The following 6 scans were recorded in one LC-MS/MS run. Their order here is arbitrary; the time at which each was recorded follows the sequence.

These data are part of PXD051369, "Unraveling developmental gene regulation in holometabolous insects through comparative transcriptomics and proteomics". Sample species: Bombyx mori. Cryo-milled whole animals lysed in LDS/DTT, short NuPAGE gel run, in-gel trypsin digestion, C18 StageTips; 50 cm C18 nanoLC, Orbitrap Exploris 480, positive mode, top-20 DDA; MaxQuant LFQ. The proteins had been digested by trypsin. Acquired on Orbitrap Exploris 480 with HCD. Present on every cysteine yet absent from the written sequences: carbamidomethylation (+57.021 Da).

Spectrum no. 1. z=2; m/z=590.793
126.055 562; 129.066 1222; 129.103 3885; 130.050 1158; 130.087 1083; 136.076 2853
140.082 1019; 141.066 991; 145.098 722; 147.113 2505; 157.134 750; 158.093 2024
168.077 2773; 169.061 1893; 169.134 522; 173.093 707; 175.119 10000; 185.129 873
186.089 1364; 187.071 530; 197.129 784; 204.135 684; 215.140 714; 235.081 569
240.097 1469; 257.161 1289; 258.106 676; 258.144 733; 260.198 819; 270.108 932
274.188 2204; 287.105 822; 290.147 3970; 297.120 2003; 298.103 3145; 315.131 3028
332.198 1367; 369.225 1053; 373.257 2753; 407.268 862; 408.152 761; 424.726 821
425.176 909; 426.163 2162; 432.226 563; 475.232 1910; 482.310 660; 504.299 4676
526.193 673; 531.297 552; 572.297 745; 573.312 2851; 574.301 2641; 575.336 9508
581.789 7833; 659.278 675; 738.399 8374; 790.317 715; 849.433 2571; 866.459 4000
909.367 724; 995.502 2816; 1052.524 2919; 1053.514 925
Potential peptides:
  QGEQYAMVVR [99%]
Annotated peaks: 136.076 immonium Y, 158.093 a2, 168.077 b2-H2O, 169.061 b2-NH3, 175.119 y1, 186.089 b2, 187.071 internal-GE, 257.161 y2-NH3, 274.188 y2, 297.120 b3-H2O, 298.103 b3-NH3, 315.131 b3, 373.257 y3, 425.176 b4-H2O, 426.163 b4-NH3, 504.299 y4, 575.336 y5, 581.789 prec-H2O(2+), 659.278 b6-H2O, 738.399 y6, 790.317 b7-H2O, 849.433 y7-NH3, 866.459 y7, 995.502 y8, 1052.524 y9
Eluted at 53.5 min

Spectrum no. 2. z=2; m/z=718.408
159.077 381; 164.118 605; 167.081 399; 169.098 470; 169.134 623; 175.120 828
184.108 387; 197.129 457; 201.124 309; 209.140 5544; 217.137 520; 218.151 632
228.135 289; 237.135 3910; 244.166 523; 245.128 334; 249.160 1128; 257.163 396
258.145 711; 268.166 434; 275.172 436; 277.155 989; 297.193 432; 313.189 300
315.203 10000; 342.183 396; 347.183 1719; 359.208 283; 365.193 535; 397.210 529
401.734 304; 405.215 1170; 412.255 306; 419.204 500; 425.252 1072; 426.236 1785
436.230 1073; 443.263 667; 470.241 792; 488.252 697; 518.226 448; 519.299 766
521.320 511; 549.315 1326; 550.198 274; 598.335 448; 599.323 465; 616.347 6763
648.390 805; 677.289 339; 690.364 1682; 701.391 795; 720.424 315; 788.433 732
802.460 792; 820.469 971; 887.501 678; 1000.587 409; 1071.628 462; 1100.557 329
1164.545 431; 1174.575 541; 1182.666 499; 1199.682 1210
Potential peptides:
  HVQALVATPPFQK [99%]
Annotated peaks: 209.140 a2, 228.135 internal-VQ, 237.135 b2, 245.128 internal-PF, 257.163 y2-H2O, 258.145 y2-NH3, 275.172 y2, 313.189 internal-QAL, 342.183 internal-PPF, 347.183 b3-H2O, 365.193 b3, 401.734 b8-H2O(2+), 405.215 y3-NH3, 412.255 internal-VQAL, 419.204 b4-NH3, 436.230 b4, 470.241 internal-PPFQ, 519.299 y4, 521.320 a5, 549.315 b5, 599.323 y5-NH3, 616.347 y5, 648.390 b6, 788.433 y7, 802.460 b8-H2O, 820.469 b8, 887.501 y8, 1000.587 y9, 1071.628 y10, 1182.666 y11-NH3, 1199.682 y11
Eluted at 66.6 min

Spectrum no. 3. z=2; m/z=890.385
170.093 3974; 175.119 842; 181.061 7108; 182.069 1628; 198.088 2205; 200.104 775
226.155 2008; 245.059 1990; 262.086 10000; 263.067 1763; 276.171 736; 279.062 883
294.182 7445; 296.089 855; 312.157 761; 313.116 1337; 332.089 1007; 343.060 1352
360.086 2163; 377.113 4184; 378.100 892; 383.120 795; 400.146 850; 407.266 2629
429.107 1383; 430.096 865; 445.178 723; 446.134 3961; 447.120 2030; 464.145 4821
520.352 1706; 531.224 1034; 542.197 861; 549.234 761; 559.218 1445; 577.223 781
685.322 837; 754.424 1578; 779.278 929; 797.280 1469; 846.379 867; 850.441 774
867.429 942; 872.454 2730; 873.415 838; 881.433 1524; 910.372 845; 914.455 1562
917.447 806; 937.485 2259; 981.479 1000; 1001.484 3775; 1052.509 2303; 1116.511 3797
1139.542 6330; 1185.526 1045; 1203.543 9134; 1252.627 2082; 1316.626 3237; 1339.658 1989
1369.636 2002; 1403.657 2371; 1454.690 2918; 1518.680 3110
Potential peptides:
  NM[Oxidation]DSLSDSCSM[Oxidation]LIFK [99%]
Annotated peaks: 198.088 b2-CH4SO, 245.059 b2-NH3, 262.086 b2, 276.171 y2-H2O, 294.182 y2, 313.116 b3-CH4SO, 360.086 b3-NH3, 377.113 b3, 400.146 b4-CH4SO, 407.266 y3, 446.134 b4-H2O, 447.120 b4-NH3, 464.145 b4, 520.352 y4, 559.218 b5-H2O, 754.424 y6, 914.455 y7, 937.485 y8-CH4SO, 1001.484 y8, 1052.509 y9-CH4SO, 1116.511 y9, 1139.542 y10-CH4SO, 1185.526 y10-H2O, 1203.543 y10, 1252.627 y11-CH4SO, 1316.626 y11, 1339.658 y12-CH4SO, 1403.657 y12, 1454.690 y13-CH4SO, 1518.680 y13
Eluted at 80.4 min

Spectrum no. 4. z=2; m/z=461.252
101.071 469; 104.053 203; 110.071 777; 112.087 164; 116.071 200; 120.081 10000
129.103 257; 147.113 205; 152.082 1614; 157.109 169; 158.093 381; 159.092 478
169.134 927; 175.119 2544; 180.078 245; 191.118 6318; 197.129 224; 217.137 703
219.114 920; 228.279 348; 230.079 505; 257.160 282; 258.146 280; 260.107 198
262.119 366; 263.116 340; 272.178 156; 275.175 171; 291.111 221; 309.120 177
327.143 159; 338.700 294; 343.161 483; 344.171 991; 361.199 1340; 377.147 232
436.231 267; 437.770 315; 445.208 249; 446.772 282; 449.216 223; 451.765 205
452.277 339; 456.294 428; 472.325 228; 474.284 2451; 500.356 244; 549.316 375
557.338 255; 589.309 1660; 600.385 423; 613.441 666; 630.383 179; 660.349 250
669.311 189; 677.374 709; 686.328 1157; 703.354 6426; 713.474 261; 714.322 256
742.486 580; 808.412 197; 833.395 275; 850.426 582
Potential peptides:
  LMQLFNR [99%]
Annotated peaks: 101.071 immonium Q, 104.053 immonium M, 112.087 immonium R-NH3, 120.081 immonium F, 157.109 y1-H2O, 158.093 y1-NH3, 175.119 y1, 217.137 a2, 436.231 y3, 549.316 y4, 660.349 y5-NH3, 677.374 y5, 808.412 y6
Eluted at 74.5 min

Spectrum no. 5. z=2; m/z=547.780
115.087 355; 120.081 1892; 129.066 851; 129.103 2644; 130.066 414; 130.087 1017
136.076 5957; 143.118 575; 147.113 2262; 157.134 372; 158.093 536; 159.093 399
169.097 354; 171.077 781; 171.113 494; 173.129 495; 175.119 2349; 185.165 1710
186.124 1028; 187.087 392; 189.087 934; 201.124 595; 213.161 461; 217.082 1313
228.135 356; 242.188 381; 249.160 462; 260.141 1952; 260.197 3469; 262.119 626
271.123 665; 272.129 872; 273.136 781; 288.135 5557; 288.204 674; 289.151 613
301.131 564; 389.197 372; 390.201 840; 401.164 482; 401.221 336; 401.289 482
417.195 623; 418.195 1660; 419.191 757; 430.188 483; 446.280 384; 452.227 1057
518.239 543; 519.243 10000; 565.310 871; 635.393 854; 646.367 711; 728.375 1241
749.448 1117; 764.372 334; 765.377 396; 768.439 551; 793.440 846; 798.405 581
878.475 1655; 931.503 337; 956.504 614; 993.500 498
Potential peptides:
  TDENSFLLR [99%]
Annotated peaks: 120.081 immonium F, 158.093 y1-NH3, 175.119 y1, 189.087 a2, 217.082 b2, 288.204 y2, 401.289 y3, 635.393 y5, 878.475 y7, 993.500 y8
Eluted at 69.9 min

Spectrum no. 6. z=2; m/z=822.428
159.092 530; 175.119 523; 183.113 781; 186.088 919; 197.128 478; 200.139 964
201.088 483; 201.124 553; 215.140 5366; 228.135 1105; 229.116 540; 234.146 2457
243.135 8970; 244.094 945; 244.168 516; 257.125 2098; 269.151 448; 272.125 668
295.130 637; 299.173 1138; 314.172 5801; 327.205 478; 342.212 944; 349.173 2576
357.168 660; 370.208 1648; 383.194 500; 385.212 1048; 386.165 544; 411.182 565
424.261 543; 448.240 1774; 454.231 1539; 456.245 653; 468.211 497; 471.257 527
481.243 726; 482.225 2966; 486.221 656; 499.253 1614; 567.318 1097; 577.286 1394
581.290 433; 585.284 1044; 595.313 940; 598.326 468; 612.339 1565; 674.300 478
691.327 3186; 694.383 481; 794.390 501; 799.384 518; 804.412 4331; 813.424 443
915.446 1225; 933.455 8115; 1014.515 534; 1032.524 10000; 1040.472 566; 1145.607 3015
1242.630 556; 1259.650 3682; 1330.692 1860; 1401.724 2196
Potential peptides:
  LEAANLVELNEVDSK [99%]
Annotated peaks: 186.088 internal-AN, 200.139 internal-NL-CO, 201.088 internal-EA, 215.140 a2, 228.135 internal-NL, 234.146 y2, 243.135 b2, 244.094 internal-NE, 257.125 internal-AAN, 272.125 internal-EAA, 299.173 internal-ANL, 314.172 b3, 327.205 internal-NLV, 349.173 y3, 370.208 internal-AANL, 385.212 b4, 386.165 internal-EAAN, 448.240 y4, 456.245 internal-NLVE, 471.257 a5, 481.243 b5-H2O, 482.225 b5-NH3, 486.221 internal-ELNE, 499.253 b5, 577.286 y5, 595.313 b6-NH3, 612.339 b6, 674.300 y6-NH3, 691.327 y6, 694.383 b7-NH3, 804.412 y7, 813.424 prec-H2O(2+), 915.446 y8-H2O, 933.455 y8, 1014.515 y9-H2O, 1032.524 y9, 1145.607 y10, 1242.630 y11-NH3, 1259.650 y11, 1330.692 y12, 1401.724 y13
Eluted at 85.0 min